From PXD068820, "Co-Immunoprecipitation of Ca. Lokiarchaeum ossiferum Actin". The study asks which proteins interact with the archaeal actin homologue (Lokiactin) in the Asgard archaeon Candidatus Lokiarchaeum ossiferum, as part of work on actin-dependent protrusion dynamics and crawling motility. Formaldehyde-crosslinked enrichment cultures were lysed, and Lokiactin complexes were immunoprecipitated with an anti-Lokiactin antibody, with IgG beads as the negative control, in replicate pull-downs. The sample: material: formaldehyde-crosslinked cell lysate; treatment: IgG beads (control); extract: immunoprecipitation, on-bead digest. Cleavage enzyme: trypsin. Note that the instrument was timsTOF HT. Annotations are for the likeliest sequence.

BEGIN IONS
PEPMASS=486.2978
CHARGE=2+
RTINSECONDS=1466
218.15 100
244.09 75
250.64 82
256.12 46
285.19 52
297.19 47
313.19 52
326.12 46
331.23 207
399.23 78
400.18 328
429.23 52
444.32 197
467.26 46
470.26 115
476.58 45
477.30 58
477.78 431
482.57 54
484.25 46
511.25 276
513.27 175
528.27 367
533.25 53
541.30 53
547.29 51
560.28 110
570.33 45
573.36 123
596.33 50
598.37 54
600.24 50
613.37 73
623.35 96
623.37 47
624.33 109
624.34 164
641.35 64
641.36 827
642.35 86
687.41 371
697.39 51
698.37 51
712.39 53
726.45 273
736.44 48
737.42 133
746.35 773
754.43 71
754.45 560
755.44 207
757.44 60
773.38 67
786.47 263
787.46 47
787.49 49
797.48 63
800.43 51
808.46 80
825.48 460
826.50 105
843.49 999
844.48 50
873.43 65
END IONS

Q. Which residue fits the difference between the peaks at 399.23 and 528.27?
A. gap=129.04; residue=glutamate (E); residue mass=129.04

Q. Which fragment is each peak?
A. y2 = 218.15 | b3 = 285.19 | y3 = 331.23 | b4 = 399.23 | internal-GVNE = 400.18 | y4 = 444.32 | internal-NEIL = 470.26 | prec-H2O++ = 477.30 | prec-NH3++ = 477.78 | b5-NH3 = 511.25 | b5 = 528.27 | y5 = 573.36 | b6-H2O = 623.35 | b6-NH3 = 624.34 | b6 = 641.36 | y6 = 687.41 | a7 = 726.45 | b7-H2O = 736.44 | b7-NH3 = 737.42 | b7 = 754.45 | y7 = 786.47 | b8-NH3 = 808.46 | b8 = 825.48 | y8 = 843.49

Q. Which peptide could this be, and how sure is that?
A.
1. KGVNEILAK	0.99

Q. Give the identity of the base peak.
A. m/z 843.49, ion y8, the last 8 residues (GVNEILAK), charge 1+.

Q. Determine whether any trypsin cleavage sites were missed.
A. Number missed: 1, directly after K1.

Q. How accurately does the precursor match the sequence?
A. The theoretical value, m/z 486.2978, yields a relative error of -0.1 ppm.